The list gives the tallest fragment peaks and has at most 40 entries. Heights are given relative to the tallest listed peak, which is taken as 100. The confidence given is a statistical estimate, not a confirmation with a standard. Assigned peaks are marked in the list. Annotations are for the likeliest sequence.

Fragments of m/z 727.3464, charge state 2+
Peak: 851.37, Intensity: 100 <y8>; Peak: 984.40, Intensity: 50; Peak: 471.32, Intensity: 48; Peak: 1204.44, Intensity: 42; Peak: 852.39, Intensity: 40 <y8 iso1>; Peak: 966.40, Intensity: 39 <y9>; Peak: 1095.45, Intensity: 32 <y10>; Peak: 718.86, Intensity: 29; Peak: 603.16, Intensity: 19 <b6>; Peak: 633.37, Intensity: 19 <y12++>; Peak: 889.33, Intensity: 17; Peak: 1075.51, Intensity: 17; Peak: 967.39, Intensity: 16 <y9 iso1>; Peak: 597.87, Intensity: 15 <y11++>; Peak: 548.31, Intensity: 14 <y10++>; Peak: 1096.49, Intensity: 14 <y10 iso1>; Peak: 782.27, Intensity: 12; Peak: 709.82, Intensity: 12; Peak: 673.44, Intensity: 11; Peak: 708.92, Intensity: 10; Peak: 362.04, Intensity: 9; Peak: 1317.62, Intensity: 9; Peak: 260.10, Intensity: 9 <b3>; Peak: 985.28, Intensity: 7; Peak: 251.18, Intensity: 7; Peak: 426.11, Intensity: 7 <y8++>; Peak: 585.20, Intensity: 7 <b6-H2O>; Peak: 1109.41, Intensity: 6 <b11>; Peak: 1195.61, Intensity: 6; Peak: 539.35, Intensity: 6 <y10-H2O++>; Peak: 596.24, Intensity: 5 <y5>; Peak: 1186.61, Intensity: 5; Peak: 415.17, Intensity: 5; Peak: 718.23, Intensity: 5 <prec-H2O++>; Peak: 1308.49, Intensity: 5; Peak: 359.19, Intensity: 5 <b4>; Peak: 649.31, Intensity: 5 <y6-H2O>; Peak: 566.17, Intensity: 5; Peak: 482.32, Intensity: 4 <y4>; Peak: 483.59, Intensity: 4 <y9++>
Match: GMAVEDPSANHGLR (firm)
Modified residues: none
Formula: C59H96N20O21S
Calculated mass: 1452.6780 Da
Mass error: +0.2 ppm
Intensity explained: 55%
Bonds covered: 8 of 13
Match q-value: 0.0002
Taxon: Ceratopteris richardii
Neutral mass: 1452.678 Da
Stretches of unproven order: G1-M2, P7-A9, G12-R14

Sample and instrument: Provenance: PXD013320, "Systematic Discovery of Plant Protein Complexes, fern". Organism(s): Ceratopteris richardii. Sample details: run type: fraction series; material: frond extract; extract: native extract, size exclusion chromatography. Enzyme: trypsin. Measurements were performed with Orbitrap Fusion as the instrument. The fragment scans are low resolution (about ±0.5 m/z).